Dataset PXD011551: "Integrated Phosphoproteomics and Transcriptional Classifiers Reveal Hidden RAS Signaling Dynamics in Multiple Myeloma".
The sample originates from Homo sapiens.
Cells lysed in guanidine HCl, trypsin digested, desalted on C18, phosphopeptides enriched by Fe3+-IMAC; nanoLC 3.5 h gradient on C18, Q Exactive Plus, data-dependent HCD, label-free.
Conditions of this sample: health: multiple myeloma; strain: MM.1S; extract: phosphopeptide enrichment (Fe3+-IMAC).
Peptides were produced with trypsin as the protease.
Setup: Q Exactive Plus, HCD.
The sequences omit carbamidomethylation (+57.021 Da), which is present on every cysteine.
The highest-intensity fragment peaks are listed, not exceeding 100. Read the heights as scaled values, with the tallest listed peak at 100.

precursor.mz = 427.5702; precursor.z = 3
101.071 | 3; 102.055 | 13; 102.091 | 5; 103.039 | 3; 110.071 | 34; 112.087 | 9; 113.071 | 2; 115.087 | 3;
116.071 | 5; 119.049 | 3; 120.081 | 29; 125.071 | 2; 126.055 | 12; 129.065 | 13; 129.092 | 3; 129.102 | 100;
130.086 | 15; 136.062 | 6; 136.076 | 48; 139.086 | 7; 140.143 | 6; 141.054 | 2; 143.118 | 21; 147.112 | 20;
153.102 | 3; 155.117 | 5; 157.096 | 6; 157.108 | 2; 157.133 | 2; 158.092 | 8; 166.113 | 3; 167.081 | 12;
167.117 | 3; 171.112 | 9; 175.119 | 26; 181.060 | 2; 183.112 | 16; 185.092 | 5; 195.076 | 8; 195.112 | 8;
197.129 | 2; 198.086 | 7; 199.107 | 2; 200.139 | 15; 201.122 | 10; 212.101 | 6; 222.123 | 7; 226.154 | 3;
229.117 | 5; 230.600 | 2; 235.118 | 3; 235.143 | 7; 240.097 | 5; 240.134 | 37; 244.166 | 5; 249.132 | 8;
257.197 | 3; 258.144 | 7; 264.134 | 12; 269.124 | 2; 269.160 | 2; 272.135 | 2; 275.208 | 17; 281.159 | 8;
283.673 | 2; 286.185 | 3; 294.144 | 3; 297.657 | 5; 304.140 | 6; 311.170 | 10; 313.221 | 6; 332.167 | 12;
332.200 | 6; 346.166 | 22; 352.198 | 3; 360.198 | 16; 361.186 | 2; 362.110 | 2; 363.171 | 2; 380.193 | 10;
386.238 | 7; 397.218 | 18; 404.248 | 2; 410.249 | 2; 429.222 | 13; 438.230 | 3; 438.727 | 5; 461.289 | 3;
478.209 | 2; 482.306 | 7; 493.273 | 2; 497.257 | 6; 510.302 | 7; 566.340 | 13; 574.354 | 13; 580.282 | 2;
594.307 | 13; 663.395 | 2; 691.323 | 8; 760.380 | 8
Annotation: 147.112 [y1 +K]; 275.208 [y2 +K]; 404.248 [y3 +E]; 574.354 [y5 +GI]; 200.139 [b2 +KA]; 129.102 [y1-18]; 130.086 [y1-17]; 257.197 [y2-18]; 386.238 [y3-18]; 183.112 [b2-17]; 269.160 [b3-98]; 397.218 [b4-98]; 510.302 [b5-98]; 101.071 [immonium Q]; 102.055 [immonium E]
Peptide matches: {"KAS[Phospho]QLVGIEKK": "probable"}
Mass error: -1.0 ppm
Matched intensity: 27%
Bond coverage: 5 of 10
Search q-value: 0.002
From protein: Ubiquitin-conjugating enzyme E2 T (UBE2T, Q9NPD8)
Organism: Homo sapiens